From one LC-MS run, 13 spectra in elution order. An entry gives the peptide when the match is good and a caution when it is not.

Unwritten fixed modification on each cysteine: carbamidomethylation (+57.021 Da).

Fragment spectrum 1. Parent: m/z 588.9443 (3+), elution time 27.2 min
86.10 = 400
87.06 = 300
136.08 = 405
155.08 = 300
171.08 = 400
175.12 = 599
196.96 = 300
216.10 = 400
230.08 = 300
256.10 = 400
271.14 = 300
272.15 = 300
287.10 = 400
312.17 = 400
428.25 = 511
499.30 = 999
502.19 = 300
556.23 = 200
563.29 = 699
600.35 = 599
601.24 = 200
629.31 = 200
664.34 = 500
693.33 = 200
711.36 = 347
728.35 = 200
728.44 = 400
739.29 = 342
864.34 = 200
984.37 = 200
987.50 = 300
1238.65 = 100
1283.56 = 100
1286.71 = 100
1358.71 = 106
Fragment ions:
m/z 175.12: y1
m/z 563.29: y5
m/z 664.34: y6
m/z 216.10: b2
m/z 502.19: b5
m/z 428.25: y4-CH4SO
m/z 499.30: y5-CH4SO
m/z 600.35: y6-CH4SO
m/z 87.06: a1
m/z 271.14: internal NGV
m/z 287.10: internal DNG
m/z 86.10: immonium L/I
Matches:
* NTDNGVIGSDQTAVM(+15.99)AR [90%]
Molecular formula: C69H117N23O29S

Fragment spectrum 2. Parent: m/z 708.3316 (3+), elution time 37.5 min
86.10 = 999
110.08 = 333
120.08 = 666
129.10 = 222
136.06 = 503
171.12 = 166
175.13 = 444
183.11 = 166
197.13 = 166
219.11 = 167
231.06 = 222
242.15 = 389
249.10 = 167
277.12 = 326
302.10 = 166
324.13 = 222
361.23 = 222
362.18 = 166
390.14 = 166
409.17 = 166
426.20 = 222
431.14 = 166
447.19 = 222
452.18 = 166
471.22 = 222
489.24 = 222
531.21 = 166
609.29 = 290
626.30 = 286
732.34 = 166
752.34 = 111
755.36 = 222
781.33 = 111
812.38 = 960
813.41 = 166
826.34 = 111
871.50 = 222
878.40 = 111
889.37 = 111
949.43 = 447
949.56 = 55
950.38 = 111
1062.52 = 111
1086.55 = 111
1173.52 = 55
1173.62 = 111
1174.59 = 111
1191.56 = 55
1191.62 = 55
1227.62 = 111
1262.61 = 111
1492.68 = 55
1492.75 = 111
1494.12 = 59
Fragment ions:
m/z 175.13: y1
m/z 489.24: y4
m/z 626.30: y5
m/z 755.36: y6
m/z 812.38: y7
m/z 949.43: y8
m/z 1062.52: y9
m/z 1191.56: y10
m/z 1262.61: y11
m/z 1492.68: y13
m/z 171.12: b2
m/z 242.15: b3
m/z 1174.59: b11
m/z 471.22: y4-H2O
m/z 609.29: y5-NH3
m/z 1173.52: y10-H2O
m/z 219.11: internal AF
m/z 231.06: internal DD
m/z 277.12: internal FE
m/z 302.10: internal DDA
m/z 86.10: immonium L/I
m/z 110.08: immonium H
m/z 120.08: immonium F
Matches:
* IGAFEIDDAELHGEHQGER [99%]
Molecular formula: C90H135N27O33

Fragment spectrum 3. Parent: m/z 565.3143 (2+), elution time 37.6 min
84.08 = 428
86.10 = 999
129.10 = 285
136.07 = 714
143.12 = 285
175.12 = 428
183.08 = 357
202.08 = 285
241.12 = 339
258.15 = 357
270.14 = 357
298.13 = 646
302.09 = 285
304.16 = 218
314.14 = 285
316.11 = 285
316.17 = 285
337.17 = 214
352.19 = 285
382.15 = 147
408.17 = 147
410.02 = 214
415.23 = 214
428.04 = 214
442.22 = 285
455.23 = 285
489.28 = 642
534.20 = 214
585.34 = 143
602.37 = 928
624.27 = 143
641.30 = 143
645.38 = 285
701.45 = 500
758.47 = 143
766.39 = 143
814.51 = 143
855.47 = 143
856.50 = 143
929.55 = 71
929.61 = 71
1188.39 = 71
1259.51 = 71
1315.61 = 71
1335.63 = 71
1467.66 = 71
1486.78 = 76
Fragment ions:
m/z 175.12: y1
m/z 489.28: y5
m/z 602.37: y6
m/z 701.45: y7
m/z 814.51: y8
m/z 929.55: y9
m/z 316.11: b3
m/z 258.15: y2-H2O
m/z 316.17: y3-NH3
m/z 415.23: y4-NH3
m/z 585.34: y6-NH3
m/z 183.08: b2-H2O
m/z 86.10: immonium L/I
Matches:
* EADLVIGVGTR [99%]
Molecular formula: C48H84N14O17

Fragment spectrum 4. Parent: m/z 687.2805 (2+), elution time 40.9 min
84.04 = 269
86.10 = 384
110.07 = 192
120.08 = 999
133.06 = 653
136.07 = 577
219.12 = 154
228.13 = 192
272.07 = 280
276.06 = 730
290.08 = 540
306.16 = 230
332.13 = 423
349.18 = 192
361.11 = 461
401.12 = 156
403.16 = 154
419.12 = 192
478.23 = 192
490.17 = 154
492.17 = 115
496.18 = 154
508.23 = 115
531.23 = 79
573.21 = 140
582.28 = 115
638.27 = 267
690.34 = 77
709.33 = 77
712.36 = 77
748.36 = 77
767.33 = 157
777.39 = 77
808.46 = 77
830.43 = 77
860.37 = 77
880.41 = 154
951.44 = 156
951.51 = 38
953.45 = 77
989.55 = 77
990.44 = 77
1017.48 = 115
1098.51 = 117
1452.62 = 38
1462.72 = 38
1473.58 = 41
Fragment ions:
m/z 349.18: y3
m/z 478.23: y4
m/z 638.27: y5
m/z 767.33: y6
m/z 880.41: y7
m/z 951.44: y8
m/z 1098.51: y9
m/z 276.06: b2
m/z 332.13: internal EAM
m/z 490.17: internal ECEA
m/z 492.17: internal CEAM
m/z 84.04: immonium E-H2O
m/z 86.10: immonium L/I
m/z 120.08: immonium F
Matches:
* DCFALECEAMK [99%]
Molecular formula: C56H88N14O20S3

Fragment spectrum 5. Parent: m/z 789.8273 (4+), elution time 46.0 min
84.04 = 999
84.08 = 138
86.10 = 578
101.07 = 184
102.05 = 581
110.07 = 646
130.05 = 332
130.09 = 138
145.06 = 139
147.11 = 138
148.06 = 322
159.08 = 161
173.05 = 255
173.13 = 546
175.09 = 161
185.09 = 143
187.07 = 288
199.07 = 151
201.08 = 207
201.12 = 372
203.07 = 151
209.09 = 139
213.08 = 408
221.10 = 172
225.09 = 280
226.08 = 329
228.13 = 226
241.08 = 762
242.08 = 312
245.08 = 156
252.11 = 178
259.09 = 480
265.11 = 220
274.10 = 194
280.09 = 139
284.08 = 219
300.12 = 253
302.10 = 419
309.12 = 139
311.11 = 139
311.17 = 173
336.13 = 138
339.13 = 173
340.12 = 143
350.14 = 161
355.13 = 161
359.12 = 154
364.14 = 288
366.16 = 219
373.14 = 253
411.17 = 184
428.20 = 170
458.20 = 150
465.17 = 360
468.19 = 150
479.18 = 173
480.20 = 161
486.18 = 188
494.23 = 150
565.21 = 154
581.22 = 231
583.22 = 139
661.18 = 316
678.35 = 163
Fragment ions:
m/z 148.06: y1
m/z 173.05: b2
m/z 302.10: b3
m/z 373.14: b4
m/z 130.05: y1-H2O
m/z 259.09: y2-H2O
m/z 284.08: b3-H2O
m/z 355.13: b4-H2O
m/z 486.18: b5-H2O
m/z 145.06: a2
m/z 274.10: a3
m/z 300.12: internal PDS
m/z 359.12: internal NDE
m/z 494.23: internal LENH
m/z 84.04: immonium E-H2O
m/z 86.10: immonium L/I
m/z 101.07: immonium Q
m/z 102.05: immonium E
m/z 110.07: immonium H
Matches:
* DGEAMALENHLQLNDENEENQPDSGEEE [60%]

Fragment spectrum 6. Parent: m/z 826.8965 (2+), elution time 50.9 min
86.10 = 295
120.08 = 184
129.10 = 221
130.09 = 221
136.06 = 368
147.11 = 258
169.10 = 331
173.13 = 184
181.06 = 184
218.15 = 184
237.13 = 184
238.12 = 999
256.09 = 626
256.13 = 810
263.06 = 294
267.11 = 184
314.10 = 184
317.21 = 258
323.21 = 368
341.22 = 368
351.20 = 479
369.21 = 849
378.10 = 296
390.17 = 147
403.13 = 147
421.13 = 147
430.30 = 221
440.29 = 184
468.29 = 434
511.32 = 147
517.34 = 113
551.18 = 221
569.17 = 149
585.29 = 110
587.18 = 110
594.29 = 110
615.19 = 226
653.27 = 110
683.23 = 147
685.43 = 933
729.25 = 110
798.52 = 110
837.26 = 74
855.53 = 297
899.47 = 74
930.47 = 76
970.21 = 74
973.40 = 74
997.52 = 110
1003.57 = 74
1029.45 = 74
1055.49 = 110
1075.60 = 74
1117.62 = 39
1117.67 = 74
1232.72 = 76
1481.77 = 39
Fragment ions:
m/z 147.11: y1
m/z 218.15: y2
m/z 317.21: y3
m/z 430.30: y4
m/z 517.34: y5
m/z 685.43: y7
m/z 798.52: y8
m/z 855.53: y9
m/z 1117.62: y11
m/z 421.13: b4
m/z 129.10: y1-H2O
m/z 130.09: y1-NH3
m/z 256.09: b3-H2O
m/z 403.13: b4-H2O
m/z 837.26: b8-H2O
m/z 238.12: internal PAS-H2O
m/z 256.13: internal PAS
m/z 369.21: internal IPAS
m/z 378.10: internal M(+15.99)DD
m/z 468.29: internal PASIV
m/z 86.10: immonium L/I
Matches:
* DGTM(+15.99)DDFGIPASIVAK [99%]
Molecular formula: C71H113N17O26S

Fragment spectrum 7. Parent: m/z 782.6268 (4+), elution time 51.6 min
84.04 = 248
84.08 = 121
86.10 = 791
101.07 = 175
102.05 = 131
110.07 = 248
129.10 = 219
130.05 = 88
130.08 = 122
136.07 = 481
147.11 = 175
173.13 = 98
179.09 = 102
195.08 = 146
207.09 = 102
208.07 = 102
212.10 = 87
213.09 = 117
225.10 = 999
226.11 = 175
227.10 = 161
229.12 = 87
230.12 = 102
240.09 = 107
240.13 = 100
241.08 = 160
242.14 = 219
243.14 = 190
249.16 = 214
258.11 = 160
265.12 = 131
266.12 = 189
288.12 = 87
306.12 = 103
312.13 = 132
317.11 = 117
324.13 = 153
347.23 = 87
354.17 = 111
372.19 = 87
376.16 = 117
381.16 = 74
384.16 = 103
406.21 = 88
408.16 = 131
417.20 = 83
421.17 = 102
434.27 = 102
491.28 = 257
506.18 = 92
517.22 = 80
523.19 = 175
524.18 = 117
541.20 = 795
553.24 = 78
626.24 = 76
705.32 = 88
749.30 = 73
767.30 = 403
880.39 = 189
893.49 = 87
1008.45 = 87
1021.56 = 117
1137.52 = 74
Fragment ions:
m/z 147.11: y1
m/z 347.23: y3
m/z 434.27: y4
m/z 491.28: y5
m/z 893.49: y9
m/z 1021.56: y10
m/z 225.10: b2
m/z 312.13: b3
m/z 541.20: b5
m/z 767.30: b7
m/z 384.16: b7²⁺
m/z 880.39: b8
m/z 1008.45: b9
m/z 1137.52: b10
m/z 129.10: y1-H2O
m/z 130.08: y1-NH3
m/z 207.09: b2-H2O
m/z 408.16: b4-H2O
m/z 523.19: b5-H2O
m/z 524.18: b5-NH3
m/z 749.30: b7-H2O
m/z 212.10: internal QT-H2O
m/z 213.09: internal DP
m/z 227.10: internal PE
m/z 230.12: internal QT
m/z 243.14: internal EL
m/z 258.11: internal QE
m/z 306.12: internal GEH-H2O
m/z 317.11: internal SND
m/z 324.13: internal GEH
m/z 421.17: internal QEY
m/z 84.04: immonium E-H2O
m/z 84.08: immonium K-NH3
m/z 86.10: immonium L/I
m/z 101.07: immonium Q
m/z 102.05: immonium E
m/z 110.07: immonium H
m/z 136.07: immonium Y
Matches:
* SHSNDPELQEYLEQLGEHQTTSIGSSLK [90%]
Molecular formula: C132H207N37O51

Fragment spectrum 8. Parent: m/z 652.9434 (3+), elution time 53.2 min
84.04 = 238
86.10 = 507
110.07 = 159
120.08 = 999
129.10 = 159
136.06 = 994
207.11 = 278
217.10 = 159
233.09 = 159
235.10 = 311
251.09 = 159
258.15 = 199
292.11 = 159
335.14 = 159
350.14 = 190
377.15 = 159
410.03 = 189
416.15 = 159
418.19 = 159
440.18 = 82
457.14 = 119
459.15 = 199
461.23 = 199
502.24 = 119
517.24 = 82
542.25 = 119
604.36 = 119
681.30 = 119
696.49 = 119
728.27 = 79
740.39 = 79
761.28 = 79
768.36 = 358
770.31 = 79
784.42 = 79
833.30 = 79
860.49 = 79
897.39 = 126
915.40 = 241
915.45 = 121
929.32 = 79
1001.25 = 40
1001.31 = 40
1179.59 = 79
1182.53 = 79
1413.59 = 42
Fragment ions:
m/z 461.23: y4
m/z 681.30: y6
m/z 768.36: y7
m/z 915.40: y8
m/z 929.32: b8
m/z 129.10: y1-H2O
m/z 258.15: y2-H2O
m/z 897.39: y8-H2O
m/z 1182.53: y11-H2O
m/z 335.14: internal GYN
m/z 350.14: internal SFD
m/z 84.04: immonium E-H2O
m/z 86.10: immonium L/I
m/z 120.08: immonium F
Matches:
* EDYSFDDGLFSGYNAEK [90%]
Molecular formula: C87H117N19O33

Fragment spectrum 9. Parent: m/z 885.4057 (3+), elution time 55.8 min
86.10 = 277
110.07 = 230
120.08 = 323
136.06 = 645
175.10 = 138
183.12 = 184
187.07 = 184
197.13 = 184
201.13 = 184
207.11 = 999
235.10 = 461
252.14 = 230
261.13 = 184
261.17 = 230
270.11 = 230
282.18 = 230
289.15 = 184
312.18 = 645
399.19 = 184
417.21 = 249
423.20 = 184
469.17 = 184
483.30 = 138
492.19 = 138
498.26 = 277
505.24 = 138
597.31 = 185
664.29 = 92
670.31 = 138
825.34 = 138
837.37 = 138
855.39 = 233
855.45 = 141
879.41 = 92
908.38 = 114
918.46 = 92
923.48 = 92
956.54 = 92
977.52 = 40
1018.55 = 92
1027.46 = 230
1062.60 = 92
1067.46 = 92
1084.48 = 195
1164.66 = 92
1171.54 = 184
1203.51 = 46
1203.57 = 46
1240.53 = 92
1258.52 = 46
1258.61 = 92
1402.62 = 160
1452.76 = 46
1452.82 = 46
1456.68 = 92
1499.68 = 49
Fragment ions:
m/z 312.18: y2
m/z 498.26: y4
m/z 597.31: y5
m/z 855.39: y7
m/z 1027.46: y9
m/z 1084.48: y10
m/z 1171.54: y11
m/z 1258.52: y12
m/z 1402.62: y14
m/z 235.10: b2
m/z 1240.53: b26²⁺
m/z 423.20: y3-H2O
m/z 837.37: y7-H2O
m/z 505.24: y9-H2O²⁺
m/z 1067.46: y10-NH3
m/z 664.29: y13-H2O²⁺
m/z 417.21: b4-H2O
m/z 1018.55: b11-H2O
m/z 207.11: a2
m/z 879.41: p-H2O³⁺
m/z 183.12: internal IS-H2O
m/z 187.07: internal GE
m/z 201.13: internal IS
m/z 86.10: immonium L/I
m/z 110.07: immonium H
m/z 120.08: immonium F
Matches:
* SFISVIAGGFGTDGSSSGGDEEVGEHR [90%]
Molecular formula: C111H168N32O44

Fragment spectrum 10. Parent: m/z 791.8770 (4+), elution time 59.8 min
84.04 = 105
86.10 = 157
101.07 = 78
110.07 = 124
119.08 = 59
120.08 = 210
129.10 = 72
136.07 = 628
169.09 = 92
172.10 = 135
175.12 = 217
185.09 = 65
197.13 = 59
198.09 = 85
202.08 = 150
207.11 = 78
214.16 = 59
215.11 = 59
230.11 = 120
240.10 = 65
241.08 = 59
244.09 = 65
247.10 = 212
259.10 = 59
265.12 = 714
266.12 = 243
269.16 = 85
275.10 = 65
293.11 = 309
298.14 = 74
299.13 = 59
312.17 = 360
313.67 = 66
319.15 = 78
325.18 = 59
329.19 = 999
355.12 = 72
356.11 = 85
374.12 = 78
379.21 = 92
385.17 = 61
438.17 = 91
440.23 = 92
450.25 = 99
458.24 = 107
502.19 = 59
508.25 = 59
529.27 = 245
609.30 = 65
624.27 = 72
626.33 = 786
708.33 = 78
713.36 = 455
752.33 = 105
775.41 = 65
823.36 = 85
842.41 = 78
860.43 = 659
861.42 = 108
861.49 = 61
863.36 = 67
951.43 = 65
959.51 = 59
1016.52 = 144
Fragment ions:
m/z 175.12: y1
m/z 329.19: y3
m/z 458.24: y4
m/z 529.27: y5
m/z 626.33: y6
m/z 313.67: y6²⁺
m/z 713.36: y7
m/z 860.43: y8
m/z 959.51: y9
m/z 1016.52: y10
m/z 293.11: b2
m/z 215.11: y2-NH3
m/z 312.17: y3-NH3
m/z 440.23: y4-H2O
m/z 609.30: y6-NH3
m/z 842.41: y8-H2O
m/z 275.10: b2-H2O
m/z 438.17: b3-H2O
m/z 265.12: a2
m/z 230.11: internal TQ
m/z 244.09: internal QD
m/z 266.12: internal HQ
m/z 298.14: internal PAE
m/z 356.11: internal DEE-H2O
m/z 374.12: internal DEE
m/z 379.21: internal LHQ
m/z 385.17: internal SPAE
m/z 450.25: internal LHQA
m/z 502.19: internal EQDE
m/z 508.25: internal ELHQ
m/z 84.04: immonium E-H2O
m/z 86.10: immonium L/I
m/z 101.07: immonium Q
m/z 110.07: immonium H
m/z 120.08: immonium F
m/z 136.07: immonium Y
m/z 861.42: y8+i
Matches:
* EYYEQDEELHQALTQIGTGVFSPAEPGR [90%]
Molecular formula: C139H206N36O49

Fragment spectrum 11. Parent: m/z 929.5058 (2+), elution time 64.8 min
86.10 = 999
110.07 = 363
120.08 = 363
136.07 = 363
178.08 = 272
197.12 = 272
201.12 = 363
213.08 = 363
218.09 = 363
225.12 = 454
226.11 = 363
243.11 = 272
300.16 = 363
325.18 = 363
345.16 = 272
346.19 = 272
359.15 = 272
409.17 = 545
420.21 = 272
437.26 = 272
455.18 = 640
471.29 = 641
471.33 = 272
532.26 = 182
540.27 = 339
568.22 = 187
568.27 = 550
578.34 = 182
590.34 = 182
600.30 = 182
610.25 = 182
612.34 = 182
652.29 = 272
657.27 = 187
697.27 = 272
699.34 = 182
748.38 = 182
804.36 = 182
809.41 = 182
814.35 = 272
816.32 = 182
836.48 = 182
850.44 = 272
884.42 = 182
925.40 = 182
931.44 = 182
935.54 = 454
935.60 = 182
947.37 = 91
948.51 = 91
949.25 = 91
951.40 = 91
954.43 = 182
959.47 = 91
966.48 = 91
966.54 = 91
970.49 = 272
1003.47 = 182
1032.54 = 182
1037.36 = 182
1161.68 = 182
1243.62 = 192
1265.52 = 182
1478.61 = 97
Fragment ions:
m/z 471.29: y4
m/z 836.48: y7
m/z 935.54: y8
m/z 1161.68: y10
m/z 225.12: b2
m/z 455.18: b4
m/z 568.27: b5
m/z 197.12: a2
m/z 540.27: a5
m/z 325.18: internal PQV
m/z 86.10: immonium L/I
Matches:
* (-17.03)-QLDDLELIVIDHPQVK [90%]
Molecular formula: C84H136N20O27

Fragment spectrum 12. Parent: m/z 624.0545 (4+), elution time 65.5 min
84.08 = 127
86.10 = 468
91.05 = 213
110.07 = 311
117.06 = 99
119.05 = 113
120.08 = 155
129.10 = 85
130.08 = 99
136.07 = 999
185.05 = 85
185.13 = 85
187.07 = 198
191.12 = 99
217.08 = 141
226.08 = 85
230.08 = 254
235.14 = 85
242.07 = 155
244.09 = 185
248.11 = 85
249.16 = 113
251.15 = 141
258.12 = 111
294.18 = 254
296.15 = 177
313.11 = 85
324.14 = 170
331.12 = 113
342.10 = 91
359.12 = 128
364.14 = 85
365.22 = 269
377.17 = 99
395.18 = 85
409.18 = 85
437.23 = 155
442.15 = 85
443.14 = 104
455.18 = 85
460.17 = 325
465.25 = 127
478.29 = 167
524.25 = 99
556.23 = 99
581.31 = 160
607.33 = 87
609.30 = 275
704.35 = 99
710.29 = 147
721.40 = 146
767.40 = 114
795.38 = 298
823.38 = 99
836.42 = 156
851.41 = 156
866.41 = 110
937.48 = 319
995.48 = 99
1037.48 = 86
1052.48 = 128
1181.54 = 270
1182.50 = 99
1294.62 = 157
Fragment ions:
m/z 294.18: y2
m/z 365.22: y3
m/z 478.29: y4
m/z 607.33: y5
m/z 721.40: y6
m/z 836.42: y7
m/z 937.48: y8
m/z 609.30: b6
m/z 795.38: b7
m/z 866.41: b8
m/z 995.48: b9
m/z 1052.48: b10
m/z 1181.54: b11
m/z 1294.62: b12
m/z 129.10: y1-H2O
m/z 130.08: y1-NH3
m/z 704.35: y6-NH3
m/z 242.07: b3-H2O
m/z 296.15: b6-H2O²⁺
m/z 117.06: a2
m/z 581.31: a6
m/z 185.13: internal IA
m/z 187.07: internal EG
m/z 217.08: internal TD
m/z 230.08: internal DN
m/z 251.15: internal LH
m/z 258.12: internal WA
m/z 313.11: internal TDN-H2O
m/z 324.14: internal HW
m/z 331.12: internal TDN
m/z 359.12: internal DNE
m/z 395.18: internal HWA
m/z 437.23: internal LHW
m/z 460.17: internal TDNE
m/z 465.25: internal DVLH
m/z 84.08: immonium K-NH3
m/z 86.10: immonium L/I
m/z 110.07: immonium H
m/z 120.08: immonium F
m/z 136.07: immonium Y
Matches:
* GSDVLHWAEGELYVTDNEIAFK [99%]
Molecular formula: C113H165N27O37

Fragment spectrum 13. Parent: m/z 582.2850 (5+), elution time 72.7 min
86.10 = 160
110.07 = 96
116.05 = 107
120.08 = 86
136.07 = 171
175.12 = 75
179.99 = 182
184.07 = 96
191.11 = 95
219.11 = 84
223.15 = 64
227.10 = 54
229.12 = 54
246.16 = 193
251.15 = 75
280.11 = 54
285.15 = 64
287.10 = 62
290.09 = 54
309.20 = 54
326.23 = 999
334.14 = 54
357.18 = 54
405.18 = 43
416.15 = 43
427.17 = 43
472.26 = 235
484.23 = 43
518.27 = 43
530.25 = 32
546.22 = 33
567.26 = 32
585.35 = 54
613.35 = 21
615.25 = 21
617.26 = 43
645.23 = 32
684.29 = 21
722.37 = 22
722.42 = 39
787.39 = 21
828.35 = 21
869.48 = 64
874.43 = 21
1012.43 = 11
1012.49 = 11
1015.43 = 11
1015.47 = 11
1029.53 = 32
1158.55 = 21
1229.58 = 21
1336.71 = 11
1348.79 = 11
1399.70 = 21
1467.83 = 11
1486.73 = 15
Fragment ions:
m/z 175.12: y1
m/z 246.16: y2
m/z 472.26: y4
m/z 585.35: y5
m/z 722.37: y6
m/z 869.48: y7
m/z 1029.53: y8
m/z 1158.55: y9
m/z 1229.58: y10
m/z 1399.70: y12
m/z 1486.73: y13
m/z 219.11: b2
m/z 229.12: y2-NH3
m/z 357.18: y3-H2O
m/z 1012.49: y8-NH3
m/z 613.35: b6-H2O
m/z 120.08: a1
m/z 191.11: a2
m/z 287.10: internal NGD
m/z 416.15: internal NGDE
m/z 86.10: immonium L/I
m/z 110.07: immonium H
Matches:
* FAILDAVNGDEYLSGLAECFHLPEAR [65%]
* FAIIDAVNGDEYLSGLAECFHLPEAR [20%]

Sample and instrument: Protease for the digest: trypsin.